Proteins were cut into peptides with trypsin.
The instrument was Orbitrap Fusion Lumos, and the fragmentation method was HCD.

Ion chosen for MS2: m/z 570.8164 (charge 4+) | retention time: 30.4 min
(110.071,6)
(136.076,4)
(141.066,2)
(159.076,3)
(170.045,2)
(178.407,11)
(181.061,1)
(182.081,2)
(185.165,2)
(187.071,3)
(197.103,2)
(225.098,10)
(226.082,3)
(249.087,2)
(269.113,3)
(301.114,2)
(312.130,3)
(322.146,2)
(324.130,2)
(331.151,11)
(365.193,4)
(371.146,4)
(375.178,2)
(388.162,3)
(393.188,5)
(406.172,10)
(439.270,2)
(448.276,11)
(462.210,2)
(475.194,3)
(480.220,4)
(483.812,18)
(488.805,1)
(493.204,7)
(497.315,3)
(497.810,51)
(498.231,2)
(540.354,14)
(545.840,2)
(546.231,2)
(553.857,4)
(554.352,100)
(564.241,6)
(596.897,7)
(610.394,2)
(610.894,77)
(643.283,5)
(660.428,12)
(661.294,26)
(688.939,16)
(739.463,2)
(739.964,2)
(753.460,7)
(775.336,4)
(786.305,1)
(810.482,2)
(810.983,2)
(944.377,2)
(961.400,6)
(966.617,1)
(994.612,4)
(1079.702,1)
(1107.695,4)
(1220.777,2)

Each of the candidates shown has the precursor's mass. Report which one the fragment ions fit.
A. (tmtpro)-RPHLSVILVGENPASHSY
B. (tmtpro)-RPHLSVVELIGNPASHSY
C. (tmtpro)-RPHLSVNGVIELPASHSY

Select A ((tmtpro)-RPHLSVILVGENPASHSY). How many b and y ions does each candidate match? 20 for A, 13 for B and 11 for C.

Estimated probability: 99%
Peak assignments: 110.071 immonium H; 136.076 immonium Y; 141.066 AS-H2O internal; 159.076 AS internal; 182.081 y(1); 187.071 GE internal; 197.103 SH-CO internal; 225.098 SH internal; 269.113 y(2); 301.114 GEN internal; 312.130 SHS internal; 322.146 y(6)-H2O^2+; 331.151 y(6)^2+; 388.162 y(3)-H2O; 393.188 PASH internal; 406.172 y(3); 439.270 b(5)-H2O^2+; 448.276 b(5)^2+; 475.194 y(4)-H2O; 480.220 PASHS internal; 488.805 b(6)-H2O^2+; 493.204 y(4); 497.810 b(6)^2+; 540.354 b(2)-H2O; 545.840 b(7)-NH3^2+; 546.231 y(5)-H2O; 554.352 b(7)^2+; 564.241 y(5); 610.894 b(8)^2+; 643.283 y(6)-H2O; 660.428 b(9)^2+; 661.294 y(6); 688.939 b(10)^2+; 753.460 b(11)^2+; 775.336 y(7); 810.482 b(12)^2+; 810.983 b(12)^2+ iso1; 944.377 y(9)-NH3; 961.400 y(9); 966.617 a(6); 994.612 b(6); 1079.702 a(7); 1107.695 b(7); 1220.777 b(8)